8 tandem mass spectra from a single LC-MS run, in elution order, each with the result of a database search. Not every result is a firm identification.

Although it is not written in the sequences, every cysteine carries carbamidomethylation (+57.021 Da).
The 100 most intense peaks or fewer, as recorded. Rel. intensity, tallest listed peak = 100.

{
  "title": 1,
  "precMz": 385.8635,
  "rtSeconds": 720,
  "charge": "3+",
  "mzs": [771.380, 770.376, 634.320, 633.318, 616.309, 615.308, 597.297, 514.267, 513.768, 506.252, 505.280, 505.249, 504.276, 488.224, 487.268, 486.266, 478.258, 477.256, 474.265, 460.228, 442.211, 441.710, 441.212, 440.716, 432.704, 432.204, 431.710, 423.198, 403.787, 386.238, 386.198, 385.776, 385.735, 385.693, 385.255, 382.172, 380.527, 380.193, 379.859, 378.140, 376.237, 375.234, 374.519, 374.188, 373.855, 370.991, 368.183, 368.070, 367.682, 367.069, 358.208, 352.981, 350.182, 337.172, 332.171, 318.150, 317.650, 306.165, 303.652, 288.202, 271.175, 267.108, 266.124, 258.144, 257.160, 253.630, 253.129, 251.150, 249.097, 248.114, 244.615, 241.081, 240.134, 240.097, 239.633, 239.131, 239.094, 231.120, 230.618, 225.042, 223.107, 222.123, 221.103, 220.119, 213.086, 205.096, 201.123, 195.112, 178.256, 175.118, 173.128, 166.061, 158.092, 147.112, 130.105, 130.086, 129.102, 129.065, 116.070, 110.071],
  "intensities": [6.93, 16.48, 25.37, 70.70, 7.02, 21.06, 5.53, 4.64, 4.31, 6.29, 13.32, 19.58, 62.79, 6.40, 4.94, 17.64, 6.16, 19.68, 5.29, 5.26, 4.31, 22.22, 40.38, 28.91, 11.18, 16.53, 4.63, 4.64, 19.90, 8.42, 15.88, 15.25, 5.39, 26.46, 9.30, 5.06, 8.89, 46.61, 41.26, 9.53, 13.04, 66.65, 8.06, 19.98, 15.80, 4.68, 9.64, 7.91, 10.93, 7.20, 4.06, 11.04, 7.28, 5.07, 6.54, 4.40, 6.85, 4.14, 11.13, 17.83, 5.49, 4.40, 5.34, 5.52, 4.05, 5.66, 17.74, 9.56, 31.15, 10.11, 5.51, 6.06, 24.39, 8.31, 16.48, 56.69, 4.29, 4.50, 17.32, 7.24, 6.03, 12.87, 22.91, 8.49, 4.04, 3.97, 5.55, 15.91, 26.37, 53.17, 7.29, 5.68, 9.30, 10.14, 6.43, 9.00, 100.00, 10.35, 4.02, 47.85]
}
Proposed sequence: EKQHEESLR (confidence 99%)
Modified residues: none | Backbone bonds with an ion: 8 of 8 | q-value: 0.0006 | From protein: Uveal autoantigen with coiled-coil domains and ankyrin repeats (UACA, Q9BZF9)
Explained peaks:
mz,ion
110.071,immonium H
158.092,y1-NH3
173.128,SL-CO internal
175.118,y1
201.123,SL internal
249.097,HE-H2O internal
253.129,b4-H2O^2
253.630,b4-H2O^2 isotope
257.160,KQ internal
258.144,b2
266.124,QH internal
267.108,HE internal
271.175,y2-NH3
288.202,y2
317.650,b5-H2O^2
318.150,b5-H2O^2 isotope
358.208,a3
375.234,y3
376.237,y3 isotope
379.859,parent-H2O^3
380.193,parent-H2O^3 isotope
380.527,parent-H2O^3 2nd isotope
382.172,b6-H2O^2
440.716,y7-H2O^2
441.212,y7-NH3^2
441.710,y7-NH3^2 isotope
442.211,y7-NH3^2 2nd isotope
486.266,y4-H2O
487.268,y4-H2O isotope
504.276,y4
505.249,b4-H2O
505.280,y4 isotope
506.252,b4-H2O isotope
513.768,y8^2
514.267,y8^2 isotope
615.308,y5-H2O
616.309,y5-H2O isotope
633.318,y5
634.320,y5 isotope
770.376,y6
771.380,y6 isotope

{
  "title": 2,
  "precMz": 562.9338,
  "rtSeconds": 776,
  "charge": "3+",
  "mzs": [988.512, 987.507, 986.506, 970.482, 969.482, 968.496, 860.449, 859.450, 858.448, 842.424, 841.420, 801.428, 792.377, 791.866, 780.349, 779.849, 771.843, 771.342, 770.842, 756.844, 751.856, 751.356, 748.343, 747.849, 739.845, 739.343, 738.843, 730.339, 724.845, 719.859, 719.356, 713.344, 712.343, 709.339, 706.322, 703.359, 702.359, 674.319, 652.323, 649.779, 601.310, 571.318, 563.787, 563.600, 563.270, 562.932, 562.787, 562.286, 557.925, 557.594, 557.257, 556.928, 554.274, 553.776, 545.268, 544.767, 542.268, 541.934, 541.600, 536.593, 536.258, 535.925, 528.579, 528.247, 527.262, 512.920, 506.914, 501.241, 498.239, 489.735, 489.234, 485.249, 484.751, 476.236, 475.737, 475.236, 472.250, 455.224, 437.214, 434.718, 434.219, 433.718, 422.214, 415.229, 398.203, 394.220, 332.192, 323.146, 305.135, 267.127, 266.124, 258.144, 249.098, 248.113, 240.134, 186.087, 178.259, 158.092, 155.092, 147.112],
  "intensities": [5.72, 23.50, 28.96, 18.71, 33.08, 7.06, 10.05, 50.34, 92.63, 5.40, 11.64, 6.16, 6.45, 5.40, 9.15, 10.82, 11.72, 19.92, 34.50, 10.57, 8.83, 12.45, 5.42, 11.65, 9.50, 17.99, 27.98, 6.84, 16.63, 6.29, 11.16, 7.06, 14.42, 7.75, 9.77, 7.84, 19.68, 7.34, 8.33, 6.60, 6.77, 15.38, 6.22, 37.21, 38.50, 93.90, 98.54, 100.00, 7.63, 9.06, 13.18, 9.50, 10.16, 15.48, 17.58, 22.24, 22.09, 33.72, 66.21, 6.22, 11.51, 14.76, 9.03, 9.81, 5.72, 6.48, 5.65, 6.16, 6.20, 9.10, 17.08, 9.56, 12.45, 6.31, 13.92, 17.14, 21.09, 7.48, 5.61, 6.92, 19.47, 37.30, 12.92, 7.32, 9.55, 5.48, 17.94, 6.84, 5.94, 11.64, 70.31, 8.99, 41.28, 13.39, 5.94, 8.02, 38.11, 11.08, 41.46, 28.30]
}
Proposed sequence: NAHREEM[+15.9949]ERELEK (confidence 90%)
Modified residues: oxidation on M7 | Backbone bonds with an ion: 5 of 12 | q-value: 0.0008 | From protein: Myosin phosphatase Rho-interacting protein (MPRIP, Q6WCQ1)
Explained peaks:
mz,ion
147.112,y1
158.092,a2
186.087,b2
258.144,y2-H2O
305.135,b3-H2O
323.146,b3
501.241,y11^3
541.600,parent-CH4SO^3
541.934,parent-CH4SO^3 isotope
542.268,parent-CH4SO^3 2nd isotope
556.928,parent-H2O^3
557.257,parent-NH3^3
557.594,parent-NH3^3 isotope
557.925,parent-NH3^3 2nd isotope
562.932,parent^3
563.270,parent^3 isotope
563.600,parent^3 2nd isotope
649.779,b10^2
674.319,y10-NH3^2
706.322,b11^2
719.356,y11-CH4SO^2
719.859,y11-CH4SO^2 isotope
751.356,y11^2
751.856,y11^2 isotope
770.842,b12^2
771.342,b12^2 isotope
771.843,b12^2 2nd isotope

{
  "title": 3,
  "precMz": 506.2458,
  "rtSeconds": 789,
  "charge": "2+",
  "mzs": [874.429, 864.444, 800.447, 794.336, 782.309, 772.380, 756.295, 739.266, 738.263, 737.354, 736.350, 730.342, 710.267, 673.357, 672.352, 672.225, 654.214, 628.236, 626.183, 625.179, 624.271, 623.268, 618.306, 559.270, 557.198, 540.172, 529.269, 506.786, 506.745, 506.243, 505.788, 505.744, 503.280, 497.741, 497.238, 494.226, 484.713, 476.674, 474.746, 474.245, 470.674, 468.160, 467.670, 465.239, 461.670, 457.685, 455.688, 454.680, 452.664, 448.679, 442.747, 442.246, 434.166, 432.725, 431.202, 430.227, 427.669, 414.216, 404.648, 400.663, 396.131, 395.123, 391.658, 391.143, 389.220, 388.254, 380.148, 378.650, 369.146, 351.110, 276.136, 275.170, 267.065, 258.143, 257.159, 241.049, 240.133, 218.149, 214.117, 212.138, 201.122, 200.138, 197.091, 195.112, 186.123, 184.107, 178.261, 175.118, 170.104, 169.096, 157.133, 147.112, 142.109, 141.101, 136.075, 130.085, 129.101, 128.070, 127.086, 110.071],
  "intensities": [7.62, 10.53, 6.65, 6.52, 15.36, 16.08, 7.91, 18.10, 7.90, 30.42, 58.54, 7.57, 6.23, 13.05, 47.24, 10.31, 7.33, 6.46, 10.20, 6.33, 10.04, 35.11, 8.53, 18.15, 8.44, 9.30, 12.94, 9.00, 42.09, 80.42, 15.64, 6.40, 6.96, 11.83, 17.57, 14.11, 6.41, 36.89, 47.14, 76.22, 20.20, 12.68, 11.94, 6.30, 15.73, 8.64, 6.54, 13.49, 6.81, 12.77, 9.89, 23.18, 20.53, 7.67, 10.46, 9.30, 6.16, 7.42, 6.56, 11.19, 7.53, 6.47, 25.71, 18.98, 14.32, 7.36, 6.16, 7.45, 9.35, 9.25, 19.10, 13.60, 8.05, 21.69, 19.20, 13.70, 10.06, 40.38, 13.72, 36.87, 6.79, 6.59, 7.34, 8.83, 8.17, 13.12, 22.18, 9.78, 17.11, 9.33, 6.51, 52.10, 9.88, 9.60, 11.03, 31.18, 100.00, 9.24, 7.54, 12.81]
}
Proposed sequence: M[+15.9949]KLEM[+15.9949]EAK (confidence 99%)
Modified residues: oxidation on M1 and oxidation on M5 | Backbone bonds with an ion: 6 of 7 | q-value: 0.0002 | From protein: Unconventional myosin-VI (MYO6, Q9UM54)
Explained peaks:
mz,ion
129.101,y1-H2O
130.085,y1-NH3
147.112,y1
200.138,y2-H2O
201.122,y2-NH3
212.138,b2-CH4SO
218.149,y2
276.136,b2
389.220,b3
430.227,y4-CH4SO
432.725,y7^2
474.245,parent-CH4SO^2
474.746,parent-CH4SO^2 isotope
494.226,y4
497.238,parent-H2O^2
497.741,parent-H2O^2 isotope
506.243,parent^2
506.745,parent^2 isotope
559.270,y5-CH4SO
623.268,y5
624.271,y5 isotope
672.352,y6-CH4SO
673.357,y6-CH4SO isotope
730.342,b6-CH4SO
736.350,y6
737.354,y6 isotope
794.336,b6
800.447,y7-CH4SO
864.444,y7

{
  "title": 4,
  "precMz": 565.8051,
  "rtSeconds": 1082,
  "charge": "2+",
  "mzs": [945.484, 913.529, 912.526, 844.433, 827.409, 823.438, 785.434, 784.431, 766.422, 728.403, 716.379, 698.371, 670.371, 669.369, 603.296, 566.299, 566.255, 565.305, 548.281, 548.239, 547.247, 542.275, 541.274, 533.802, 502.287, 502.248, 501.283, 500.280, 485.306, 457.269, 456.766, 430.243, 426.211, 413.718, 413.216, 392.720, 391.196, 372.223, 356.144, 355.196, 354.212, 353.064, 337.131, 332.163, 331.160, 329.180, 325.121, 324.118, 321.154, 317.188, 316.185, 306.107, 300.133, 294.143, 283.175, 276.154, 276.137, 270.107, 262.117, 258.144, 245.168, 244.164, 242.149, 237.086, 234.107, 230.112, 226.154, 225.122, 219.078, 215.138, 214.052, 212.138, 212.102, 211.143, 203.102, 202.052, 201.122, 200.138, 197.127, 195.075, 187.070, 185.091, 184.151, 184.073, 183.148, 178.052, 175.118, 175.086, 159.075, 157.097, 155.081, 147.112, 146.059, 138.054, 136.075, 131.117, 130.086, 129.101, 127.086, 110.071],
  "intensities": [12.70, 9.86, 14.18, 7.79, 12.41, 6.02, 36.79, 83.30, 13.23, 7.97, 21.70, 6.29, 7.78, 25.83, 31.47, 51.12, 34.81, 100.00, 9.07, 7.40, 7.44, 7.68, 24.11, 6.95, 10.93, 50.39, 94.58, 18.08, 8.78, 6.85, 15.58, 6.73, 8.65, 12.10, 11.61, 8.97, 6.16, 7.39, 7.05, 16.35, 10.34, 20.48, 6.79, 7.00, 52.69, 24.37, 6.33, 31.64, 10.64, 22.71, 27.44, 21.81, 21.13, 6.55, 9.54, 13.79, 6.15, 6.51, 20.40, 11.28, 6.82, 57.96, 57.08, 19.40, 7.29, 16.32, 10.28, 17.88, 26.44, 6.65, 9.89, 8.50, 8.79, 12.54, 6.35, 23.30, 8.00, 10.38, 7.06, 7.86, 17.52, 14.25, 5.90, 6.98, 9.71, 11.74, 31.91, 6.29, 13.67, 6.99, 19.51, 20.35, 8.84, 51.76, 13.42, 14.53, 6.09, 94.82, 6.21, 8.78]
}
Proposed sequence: unassigned

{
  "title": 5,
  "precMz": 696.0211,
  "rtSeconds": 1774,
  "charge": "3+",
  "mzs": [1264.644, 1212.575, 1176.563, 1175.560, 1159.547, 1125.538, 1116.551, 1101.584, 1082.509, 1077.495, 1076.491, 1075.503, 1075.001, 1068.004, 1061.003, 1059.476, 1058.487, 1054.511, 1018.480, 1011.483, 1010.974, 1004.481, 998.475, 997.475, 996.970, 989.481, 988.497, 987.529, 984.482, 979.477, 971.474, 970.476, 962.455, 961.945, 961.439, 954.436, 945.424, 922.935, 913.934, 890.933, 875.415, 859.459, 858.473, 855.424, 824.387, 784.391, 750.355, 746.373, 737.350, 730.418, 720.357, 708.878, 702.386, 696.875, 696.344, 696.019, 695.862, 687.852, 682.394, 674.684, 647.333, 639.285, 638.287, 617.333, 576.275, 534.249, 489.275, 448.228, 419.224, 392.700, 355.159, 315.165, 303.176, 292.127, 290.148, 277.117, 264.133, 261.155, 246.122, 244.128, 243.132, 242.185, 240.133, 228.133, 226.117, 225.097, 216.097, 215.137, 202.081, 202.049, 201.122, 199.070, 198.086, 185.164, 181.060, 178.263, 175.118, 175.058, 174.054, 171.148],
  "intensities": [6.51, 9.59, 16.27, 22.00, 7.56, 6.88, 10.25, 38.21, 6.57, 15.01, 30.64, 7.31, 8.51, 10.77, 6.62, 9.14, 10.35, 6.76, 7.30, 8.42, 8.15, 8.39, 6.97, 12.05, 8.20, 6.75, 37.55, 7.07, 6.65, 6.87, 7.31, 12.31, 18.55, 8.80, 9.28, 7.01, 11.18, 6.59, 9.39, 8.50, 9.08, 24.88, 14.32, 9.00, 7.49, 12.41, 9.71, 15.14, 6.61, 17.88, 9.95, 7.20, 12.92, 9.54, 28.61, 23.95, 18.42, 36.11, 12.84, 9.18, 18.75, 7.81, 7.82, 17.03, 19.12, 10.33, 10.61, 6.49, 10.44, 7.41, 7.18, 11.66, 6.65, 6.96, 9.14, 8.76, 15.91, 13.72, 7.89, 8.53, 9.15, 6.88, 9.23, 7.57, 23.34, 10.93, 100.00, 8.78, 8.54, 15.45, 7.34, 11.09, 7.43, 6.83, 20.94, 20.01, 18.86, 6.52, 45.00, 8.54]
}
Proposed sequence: KLEM[+15.9949]DLKDLEAHIDSANK (confidence 99%)
Modified residues: oxidation on M4 | Backbone bonds with an ion: 11 of 17 | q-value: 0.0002 | From protein: Myosin-9 (MYH9, P35579)
Explained peaks:
mz,ion
242.185,b2
244.128,y2-NH3
261.155,y2
315.165,y3-NH3
392.700,y7^2
419.224,y4
534.249,y5
647.333,y6
674.684,parent-CH4SO^3
696.019,parent^3
720.357,b12^2
746.373,b6
784.391,y7
855.424,y8
890.933,y16-CH4SO^2
913.934,y16-H2O^2
922.935,y16^2
970.476,b17^2
979.477,y17^2
1212.575,y11
Probably co-isolated: QYLEELQSVQR, 2+, precursor 696.86. Ions: y1 175.118, b2 292.127, y2 303.176, y4 489.275, y5 617.333, y6 730.418, y7 859.459, y8 988.497, y9 1101.584, y10 1264.644

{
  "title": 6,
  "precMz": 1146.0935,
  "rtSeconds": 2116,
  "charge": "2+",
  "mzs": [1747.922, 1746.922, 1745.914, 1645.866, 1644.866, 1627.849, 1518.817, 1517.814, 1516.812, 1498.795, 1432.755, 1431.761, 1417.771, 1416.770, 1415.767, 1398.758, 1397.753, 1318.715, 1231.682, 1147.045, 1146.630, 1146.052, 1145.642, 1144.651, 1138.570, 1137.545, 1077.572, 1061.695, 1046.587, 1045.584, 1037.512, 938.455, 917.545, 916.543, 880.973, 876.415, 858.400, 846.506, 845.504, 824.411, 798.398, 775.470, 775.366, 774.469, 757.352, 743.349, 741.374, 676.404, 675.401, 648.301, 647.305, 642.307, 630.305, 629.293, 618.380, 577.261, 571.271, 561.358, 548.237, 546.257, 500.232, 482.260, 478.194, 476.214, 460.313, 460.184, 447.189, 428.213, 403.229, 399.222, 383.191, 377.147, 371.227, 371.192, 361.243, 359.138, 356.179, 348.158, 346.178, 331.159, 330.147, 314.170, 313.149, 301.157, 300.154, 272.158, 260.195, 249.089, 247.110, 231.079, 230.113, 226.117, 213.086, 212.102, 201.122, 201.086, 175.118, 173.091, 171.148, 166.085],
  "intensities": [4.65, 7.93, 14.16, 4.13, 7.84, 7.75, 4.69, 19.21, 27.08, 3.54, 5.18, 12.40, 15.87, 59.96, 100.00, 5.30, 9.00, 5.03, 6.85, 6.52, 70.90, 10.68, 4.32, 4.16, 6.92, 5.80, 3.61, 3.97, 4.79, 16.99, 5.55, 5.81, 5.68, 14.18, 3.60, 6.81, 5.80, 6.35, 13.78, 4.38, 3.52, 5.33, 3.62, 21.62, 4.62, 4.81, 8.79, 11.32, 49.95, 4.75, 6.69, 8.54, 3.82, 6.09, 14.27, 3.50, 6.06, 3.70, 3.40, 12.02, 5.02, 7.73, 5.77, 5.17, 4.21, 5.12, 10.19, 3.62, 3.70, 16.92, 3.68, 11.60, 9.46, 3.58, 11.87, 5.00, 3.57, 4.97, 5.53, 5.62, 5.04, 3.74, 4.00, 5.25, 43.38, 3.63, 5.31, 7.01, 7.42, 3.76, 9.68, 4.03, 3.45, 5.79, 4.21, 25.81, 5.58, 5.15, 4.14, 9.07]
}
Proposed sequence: ADIVM[+15.9949]TQTPSSVSAAVGGTVTIK[+42.0106] (confidence 90%)
Modified residues: oxidation on M5 and acetylation on K23 | Backbone bonds with an ion: 9 of 22
Explained peaks:
mz,ion
212.102,SAA-H2O internal
230.113,SAA internal
272.158,a3
300.154,b3
301.157,b3 isotope
313.149,TQT-H2O internal
330.147,VM[+15.9949]T-H2O internal
331.159,TQT internal
348.158,VM[+15.9949]T internal
359.138,M[+15.9949]TQ-H2O internal
371.192,PSSV internal
371.227,a4
377.147,M[+15.9949]TQ internal
399.222,b4
428.213,TQTP internal
476.214,VM[+15.9949]TQ internal
478.194,M[+15.9949]TQT internal
482.260,b5-CH4SO
546.257,b5
629.293,b6-H2O
647.305,b6
757.352,b7-H2O
775.366,b7
858.400,b8-H2O
876.415,b8
1045.584,y11
1046.587,y11 isotope
1231.682,y13
1318.715,y14
1397.753,y15-H2O
1398.758,y15-H2O isotope
1415.767,y15
1416.770,y15 isotope
1417.771,y15 2nd isotope
1498.795,y16-H2O
1516.812,y16
1517.814,y16 isotope
1518.817,y16 2nd isotope
1627.849,y17-NH3
1644.866,y17
1645.866,y17 isotope
1745.914,y18
1746.922,y18 isotope
1747.922,y18 2nd isotope

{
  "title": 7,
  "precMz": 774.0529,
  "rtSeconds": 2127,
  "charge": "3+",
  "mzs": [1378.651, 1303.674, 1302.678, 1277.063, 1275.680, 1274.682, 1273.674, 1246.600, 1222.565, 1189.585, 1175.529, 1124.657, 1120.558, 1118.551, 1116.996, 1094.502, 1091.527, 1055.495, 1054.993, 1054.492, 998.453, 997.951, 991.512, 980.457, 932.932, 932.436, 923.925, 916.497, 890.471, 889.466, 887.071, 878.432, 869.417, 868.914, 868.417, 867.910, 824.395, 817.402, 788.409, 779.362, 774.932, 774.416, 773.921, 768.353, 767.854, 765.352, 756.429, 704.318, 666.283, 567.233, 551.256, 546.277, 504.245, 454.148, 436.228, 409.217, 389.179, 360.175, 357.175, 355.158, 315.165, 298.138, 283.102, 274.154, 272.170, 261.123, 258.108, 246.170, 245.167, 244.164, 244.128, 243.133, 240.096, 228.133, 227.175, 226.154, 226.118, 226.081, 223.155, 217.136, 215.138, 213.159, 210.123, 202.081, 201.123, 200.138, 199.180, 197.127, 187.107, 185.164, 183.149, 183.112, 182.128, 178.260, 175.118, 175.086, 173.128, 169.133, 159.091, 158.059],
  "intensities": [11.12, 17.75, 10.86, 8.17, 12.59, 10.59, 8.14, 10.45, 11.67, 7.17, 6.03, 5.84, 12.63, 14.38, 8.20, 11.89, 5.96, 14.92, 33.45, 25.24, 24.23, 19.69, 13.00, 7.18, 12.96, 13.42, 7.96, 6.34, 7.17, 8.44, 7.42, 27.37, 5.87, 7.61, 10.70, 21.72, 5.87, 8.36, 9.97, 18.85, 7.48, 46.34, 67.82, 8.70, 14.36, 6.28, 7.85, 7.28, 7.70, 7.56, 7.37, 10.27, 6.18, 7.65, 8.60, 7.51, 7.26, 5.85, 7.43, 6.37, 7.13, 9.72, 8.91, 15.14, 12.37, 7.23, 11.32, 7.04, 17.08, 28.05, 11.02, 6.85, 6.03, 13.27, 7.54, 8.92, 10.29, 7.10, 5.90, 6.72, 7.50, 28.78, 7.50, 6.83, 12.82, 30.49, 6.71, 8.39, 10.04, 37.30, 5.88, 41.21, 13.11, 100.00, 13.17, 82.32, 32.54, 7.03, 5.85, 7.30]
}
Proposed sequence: VILMESLCQQSDKLEHFSR (confidence 99%)
Modified residues: only the fixed ones | Backbone bonds with an ion: 12 of 18 | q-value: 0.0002 | From protein: Cytospin-A (SPECC1L, Q69YQ0)
Explained peaks:
mz,ion
175.118,y1
185.164,a2
213.159,b2
409.217,y3
546.277,y4
767.854,y12^2
768.353,y12^2 isotope
824.395,y13^2
867.910,y14^2
868.417,y14^2 isotope
868.914,y14^2 2nd isotope
869.417,y14^2 3rd isotope
916.497,y7
923.925,y15-NH3^2
932.436,y15^2
932.932,y15^2 isotope
997.951,y16^2
998.453,y16^2 isotope
1054.492,y17^2
1054.993,y17^2 isotope
1055.495,y17^2 2nd isotope
1118.551,y9
1246.600,y10

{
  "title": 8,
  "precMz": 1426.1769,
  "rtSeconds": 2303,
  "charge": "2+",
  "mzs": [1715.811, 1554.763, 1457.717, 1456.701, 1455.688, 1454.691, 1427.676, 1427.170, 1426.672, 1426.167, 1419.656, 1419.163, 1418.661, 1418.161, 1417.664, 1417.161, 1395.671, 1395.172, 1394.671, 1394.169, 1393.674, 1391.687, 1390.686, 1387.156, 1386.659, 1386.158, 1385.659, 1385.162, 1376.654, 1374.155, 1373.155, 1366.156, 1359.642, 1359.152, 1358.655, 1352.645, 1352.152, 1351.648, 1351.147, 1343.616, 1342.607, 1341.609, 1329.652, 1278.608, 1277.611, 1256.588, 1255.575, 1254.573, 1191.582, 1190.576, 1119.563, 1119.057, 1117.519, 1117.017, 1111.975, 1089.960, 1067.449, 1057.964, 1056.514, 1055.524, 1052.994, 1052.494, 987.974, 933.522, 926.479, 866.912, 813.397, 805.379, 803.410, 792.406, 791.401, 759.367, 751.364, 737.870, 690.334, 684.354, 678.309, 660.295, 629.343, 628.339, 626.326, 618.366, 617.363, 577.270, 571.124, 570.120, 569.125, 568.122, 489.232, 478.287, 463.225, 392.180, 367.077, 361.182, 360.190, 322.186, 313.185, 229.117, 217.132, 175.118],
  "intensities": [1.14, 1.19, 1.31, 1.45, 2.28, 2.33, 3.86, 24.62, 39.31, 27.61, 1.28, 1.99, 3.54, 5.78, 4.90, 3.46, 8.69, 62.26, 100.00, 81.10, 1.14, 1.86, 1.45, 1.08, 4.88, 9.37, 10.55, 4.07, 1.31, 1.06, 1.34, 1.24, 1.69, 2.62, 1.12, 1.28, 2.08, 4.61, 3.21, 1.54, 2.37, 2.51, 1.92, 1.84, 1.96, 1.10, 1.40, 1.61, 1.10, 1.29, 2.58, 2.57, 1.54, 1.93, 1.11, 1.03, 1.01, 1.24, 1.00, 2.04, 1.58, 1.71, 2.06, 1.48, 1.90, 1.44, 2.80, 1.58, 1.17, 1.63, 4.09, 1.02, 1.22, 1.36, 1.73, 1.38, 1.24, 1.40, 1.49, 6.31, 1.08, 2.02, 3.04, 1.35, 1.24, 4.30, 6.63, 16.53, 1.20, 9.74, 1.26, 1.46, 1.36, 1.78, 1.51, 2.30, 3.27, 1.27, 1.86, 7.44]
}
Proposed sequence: IAQLEEELEEEQSNM[+15.9949]ELLNDRFR (confidence 99%)
Modified residues: oxidation on M15 | Backbone bonds with an ion: 9 of 22 | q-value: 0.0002 | From protein: Myosin-10 (MYH10, P35580)
Explained peaks:
mz,ion
175.118,y1
313.185,b3
322.186,y2
478.287,y3
684.354,b6
690.334,y5-NH3
803.410,y6-NH3
813.397,b7
926.479,b8
933.522,y7
1055.524,b9
1394.169,parent-CH4SO^2
1394.671,parent-CH4SO^2 isotope
1395.172,parent-CH4SO^2 2nd isotope
1395.671,parent-CH4SO^2 3rd isotope
1417.161,parent-H2O^2
1417.664,parent-H2O^2 isotope
1418.161,parent-H2O^2 2nd isotope
1418.661,parent-H2O^2 3rd isotope
1426.167,parent^2
1426.672,parent^2 isotope
1427.170,parent^2 2nd isotope
1427.676,parent^2 3rd isotope

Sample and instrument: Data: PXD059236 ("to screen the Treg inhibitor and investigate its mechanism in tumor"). In terms of species, the sample is from Homo sapiens. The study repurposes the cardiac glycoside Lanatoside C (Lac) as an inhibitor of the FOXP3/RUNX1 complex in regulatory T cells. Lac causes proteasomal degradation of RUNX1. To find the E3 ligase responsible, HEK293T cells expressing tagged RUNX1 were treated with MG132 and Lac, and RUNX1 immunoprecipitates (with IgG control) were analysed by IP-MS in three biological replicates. Sample conditions: strain: HEK293T expressing RUNX1-Clu-Myc; genotype: overexpression of RUNX1-Clu-Myc; treatment: MG132 then Lanatoside C; dose: MG132 5 µM; time: MG132 1 h, then Lanatoside C 6 h. Digested with trypsin. Spectra were acquired by HCD fragmentation; the instrument was Orbitrap Fusion Lumos.